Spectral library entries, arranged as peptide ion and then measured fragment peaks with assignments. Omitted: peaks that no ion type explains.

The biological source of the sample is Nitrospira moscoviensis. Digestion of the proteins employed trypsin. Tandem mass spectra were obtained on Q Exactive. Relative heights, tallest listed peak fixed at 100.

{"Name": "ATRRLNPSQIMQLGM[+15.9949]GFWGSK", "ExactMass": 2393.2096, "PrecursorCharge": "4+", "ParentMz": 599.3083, "productMz": [998.478, 934.480, 885.389, 783.931, 775.415, 699.380, 698.881, 695.395, 681.344, 634.852, 569.331, 512.788, 477.245, 448.759, 291.169, 234.145, 173.092], "relInt": [12, 17, 33, 13, 8, 49, 43, 10, 22, 43, 100, 95, 34, 16, 31, 15, 16], "ann": ["y9+", "y9-CH4SO+", "y8+", "b14++", "b14-NH3++", "b12++ M+1", "b12++", "b6-NH3+", "y6+", "b11++", "b10++", "b9++", "y4+", "b8++", "y3+", "y2+", "b2+"]}
How sure: very likely, 90%